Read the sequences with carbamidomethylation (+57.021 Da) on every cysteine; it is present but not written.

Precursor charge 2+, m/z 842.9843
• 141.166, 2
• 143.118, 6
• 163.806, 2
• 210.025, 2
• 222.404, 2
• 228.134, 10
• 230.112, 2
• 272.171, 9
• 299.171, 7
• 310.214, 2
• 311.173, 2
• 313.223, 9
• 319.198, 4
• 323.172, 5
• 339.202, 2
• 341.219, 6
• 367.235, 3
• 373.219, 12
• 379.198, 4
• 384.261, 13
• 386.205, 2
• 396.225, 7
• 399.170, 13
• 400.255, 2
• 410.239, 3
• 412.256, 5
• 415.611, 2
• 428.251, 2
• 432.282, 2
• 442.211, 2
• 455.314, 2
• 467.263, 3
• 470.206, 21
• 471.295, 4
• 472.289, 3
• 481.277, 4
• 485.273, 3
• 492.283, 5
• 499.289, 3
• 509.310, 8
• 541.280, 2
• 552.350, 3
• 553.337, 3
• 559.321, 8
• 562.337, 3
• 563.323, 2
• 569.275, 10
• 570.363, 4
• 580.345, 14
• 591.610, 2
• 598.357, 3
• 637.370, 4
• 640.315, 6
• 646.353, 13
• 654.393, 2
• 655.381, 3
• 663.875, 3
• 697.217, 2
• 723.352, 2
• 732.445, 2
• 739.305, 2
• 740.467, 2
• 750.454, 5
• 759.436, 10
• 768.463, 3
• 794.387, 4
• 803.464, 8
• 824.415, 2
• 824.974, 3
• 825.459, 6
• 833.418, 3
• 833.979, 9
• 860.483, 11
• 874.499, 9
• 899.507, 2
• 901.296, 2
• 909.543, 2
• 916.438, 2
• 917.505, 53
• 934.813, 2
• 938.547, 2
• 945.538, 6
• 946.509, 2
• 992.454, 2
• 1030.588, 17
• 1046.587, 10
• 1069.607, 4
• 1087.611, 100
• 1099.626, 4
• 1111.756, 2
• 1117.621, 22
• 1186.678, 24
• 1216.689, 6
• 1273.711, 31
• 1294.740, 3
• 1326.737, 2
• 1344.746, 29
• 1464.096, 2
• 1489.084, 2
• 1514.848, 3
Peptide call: GIGLASVGLGTLSSVTPR
Reliability: 99%
Modified residues: none
Chemical formula: C73H129N21O24
Monoisotopic mass: 1683.9519 Da
Mass error: +1.3 ppm
Stretches of unproven order: G1-I2, P17-R18
Interpreted peaks:
| m/z | ion |
|---|---|
| 143.118 | a2 |
| 228.134 | b3 |
| 272.171 | y2 |
| 313.223 | a4 |
| 341.219 | b4 |
| 373.219 | y3 |
| 384.261 | a5 |
| 412.256 | b5 |
| 471.295 | a6 |
| 472.289 | y4 |
| 481.277 | b6-H2O |
| 499.289 | b6 |
| 559.321 | y5 |
| 570.363 | a7 |
| 580.345 | b7-H2O |
| 598.357 | b7 |
| 646.353 | y6 |
| 655.381 | b8 |
| 663.875 | y14-H2O^2+ |
| 740.467 | a9 |
| 750.454 | b9-H2O |
| 759.436 | y7 |
| 768.463 | b9 |
| 833.979 | p-H2O^2+ |
| 860.483 | y8 |
| 917.505 | y9 |
| 1030.588 | y10 |
| 1069.607 | y11-H2O |
| 1087.611 | y11 |
| 1186.678 | y12 |
| 1273.711 | y13 |
| 1294.740 | b15-H2O |
| 1326.737 | y14-H2O |
| 1344.746 | y14 |
| 1514.848 | y16 |

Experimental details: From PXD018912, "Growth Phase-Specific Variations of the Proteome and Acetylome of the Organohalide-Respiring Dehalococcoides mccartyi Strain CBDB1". This sample is of Dehalococcoides mccartyi CBDB1 origin. Recorded for this sample: strain: CBDB1; material: cells; medium: carbonate-buffered synthetic medium with acetate, hydrogen and 1,2,3-trichlorobenzene. The digest was prepared with trypsin.